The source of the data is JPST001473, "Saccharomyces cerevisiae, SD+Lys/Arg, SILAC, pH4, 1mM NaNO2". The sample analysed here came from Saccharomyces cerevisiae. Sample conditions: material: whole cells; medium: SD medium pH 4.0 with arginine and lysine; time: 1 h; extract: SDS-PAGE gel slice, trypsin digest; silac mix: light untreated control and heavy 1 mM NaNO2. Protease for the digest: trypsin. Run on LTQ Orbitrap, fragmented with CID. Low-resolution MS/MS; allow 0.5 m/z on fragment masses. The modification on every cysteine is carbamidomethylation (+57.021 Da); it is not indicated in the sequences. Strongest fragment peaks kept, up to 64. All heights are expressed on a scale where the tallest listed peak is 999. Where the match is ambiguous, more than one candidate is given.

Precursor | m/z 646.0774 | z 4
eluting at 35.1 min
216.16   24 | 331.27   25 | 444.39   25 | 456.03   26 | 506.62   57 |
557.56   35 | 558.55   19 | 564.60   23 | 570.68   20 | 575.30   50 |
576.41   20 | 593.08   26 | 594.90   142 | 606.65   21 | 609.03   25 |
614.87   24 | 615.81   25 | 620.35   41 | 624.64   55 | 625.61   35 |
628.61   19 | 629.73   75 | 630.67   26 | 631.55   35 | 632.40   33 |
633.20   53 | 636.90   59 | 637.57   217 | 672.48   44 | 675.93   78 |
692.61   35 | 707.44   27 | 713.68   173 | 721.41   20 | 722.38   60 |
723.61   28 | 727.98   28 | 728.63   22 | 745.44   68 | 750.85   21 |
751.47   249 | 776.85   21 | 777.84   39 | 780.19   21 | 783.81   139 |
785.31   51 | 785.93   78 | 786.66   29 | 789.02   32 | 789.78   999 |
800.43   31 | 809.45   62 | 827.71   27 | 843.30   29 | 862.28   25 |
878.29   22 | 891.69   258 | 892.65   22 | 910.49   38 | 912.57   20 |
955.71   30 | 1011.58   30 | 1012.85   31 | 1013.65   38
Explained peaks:
ion	m/z
y5+	575.30
y6+ +F	722.38
y7+ +S	809.45
y8+ +T	910.49
y9+ +T	1011.58
y14++	727.98
y17++ +PDD	891.69
y17+++	594.90
y18+++ +K	637.57
y20+++ +ID	713.68
y21+++ +L	751.47
y22+++ +D	789.78
b2+ +SK	216.16
b3+ +D	331.27
b4+ +L	444.39
b6+ +ID	672.48
b7+ +K	800.43
y22-NH3+++ or y22-H2O+++	783.81
y5+ M+1	576.41
Proposed peptide: SKDLIDKPDDAATAETTSFGWGKK
Confidence: 0.99
Molecular formula: C113H177N29O40
Monoisotopic mass: 2580.2708 Da
Error: +3.8 ppm
Share of listed intensity explained: 63%
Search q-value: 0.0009
From protein: Processing of GAS1 and ALP protein 2 (PGA2, P53903)